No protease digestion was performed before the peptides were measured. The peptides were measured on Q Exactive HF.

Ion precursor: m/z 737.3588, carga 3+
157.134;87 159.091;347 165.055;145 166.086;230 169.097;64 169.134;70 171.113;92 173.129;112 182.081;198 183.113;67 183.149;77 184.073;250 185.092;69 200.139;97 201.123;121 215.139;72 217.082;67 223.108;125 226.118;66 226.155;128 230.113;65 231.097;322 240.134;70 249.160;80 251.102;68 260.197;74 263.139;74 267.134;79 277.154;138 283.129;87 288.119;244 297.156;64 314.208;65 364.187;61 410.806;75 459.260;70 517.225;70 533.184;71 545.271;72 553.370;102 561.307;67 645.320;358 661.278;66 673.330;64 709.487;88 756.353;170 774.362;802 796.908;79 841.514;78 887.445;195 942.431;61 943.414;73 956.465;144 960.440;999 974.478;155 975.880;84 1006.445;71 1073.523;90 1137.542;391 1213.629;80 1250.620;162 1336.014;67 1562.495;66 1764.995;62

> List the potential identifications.
#1 SSDDQKIISYLWEKTQGPD (confidence 99%)

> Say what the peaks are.
231.097 [y2]; 288.119 [y3]; 517.225 [y5]; 645.320 [y6]; 960.440 [y8]; 1073.523 [y9]; 533.184 [b5]; 661.278 [b6]; 774.362 [b7]; 887.445 [b8]; 974.478 [b9]; 1137.542 [b10]; 1250.620 [b11]; 942.431 [y8-18]; 943.414 [y8-17]; 756.353 [b7-18]; 956.465 [b9-18]; 173.129 [IS-28 internal]; 183.113 [IS-18 internal]; 201.123 [IS internal]; 223.108 [SY-28 internal]; 230.113 [TQ internal]; 249.160 [YL-28 internal]; 251.102 [SY internal]; 277.154 [YL internal]; 314.208 [IIS internal]; 364.187 [ISY internal]; 545.271 [WEKT internal]; 159.091 [Imm-W]

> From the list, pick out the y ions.
y2, y3, y5, y6, y8 and y9.

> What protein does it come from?
Dyslexia-associated protein KIAA0319-like protein (KIAA0319L, Q8IZA0, Homo sapiens), residues 623 to 641.